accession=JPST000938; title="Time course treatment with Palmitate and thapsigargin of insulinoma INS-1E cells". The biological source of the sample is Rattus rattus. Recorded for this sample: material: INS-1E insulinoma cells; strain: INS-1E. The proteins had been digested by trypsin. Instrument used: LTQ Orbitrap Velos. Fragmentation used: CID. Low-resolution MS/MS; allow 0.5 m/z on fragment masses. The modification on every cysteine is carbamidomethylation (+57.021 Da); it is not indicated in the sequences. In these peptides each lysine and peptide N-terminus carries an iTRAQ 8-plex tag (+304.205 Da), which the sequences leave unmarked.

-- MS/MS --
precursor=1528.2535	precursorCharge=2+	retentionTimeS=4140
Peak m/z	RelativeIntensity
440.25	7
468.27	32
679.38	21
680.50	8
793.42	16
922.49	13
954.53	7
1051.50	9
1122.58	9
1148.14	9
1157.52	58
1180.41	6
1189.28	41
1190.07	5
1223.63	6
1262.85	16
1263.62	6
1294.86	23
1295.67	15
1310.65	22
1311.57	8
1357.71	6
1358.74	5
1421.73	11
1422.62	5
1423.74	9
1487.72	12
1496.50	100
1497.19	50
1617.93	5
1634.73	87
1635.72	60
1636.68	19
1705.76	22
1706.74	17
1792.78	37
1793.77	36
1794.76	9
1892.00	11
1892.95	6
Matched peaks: 793.42 [y6], 922.49 [y7 +E], 1051.50 [y8 +E], 1122.58 [y9 +A], 1223.63 [y10 +T], 1310.65 [y11 +S], 1423.74 [y12 +L], 1634.73 [y14 +PN], 1705.76 [y15 +A], 1792.78 [y16 +S], 1892.00 [y17 +V], 1189.28 [y22(2+)], 1294.86 [y24(2+) +PN], 468.27 [b1 +Y], 1263.62 [b9], 1421.73 [b11 +SA], 1617.93 [y14-17], 440.25 [a1], 679.38 [b3 or y5], 1311.57 [y11 isotope], 1422.62 [b11 isotope], 1635.72 [y14 isotope], 1706.74 [y15 isotope], 1793.77 [y16 isotope], 1892.95 [y17 isotope]
Best match: YPNPPM(ox)GSVSAPNLSTAEENLEYVR
Est. probability: 99%
Mods: oxidation on M6; Molecular formula: C126[13C]7H207N34[15N]O45S; Explained intensity: 62%; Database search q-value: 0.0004; Protein match: Crk-like protein (Crkl, Q5U2U2); Location: 105-129; Observed mass: 3054.492 Da; Order not fixed by the main ion series: P2-N3, P4-S8, P12-N13, N20-R25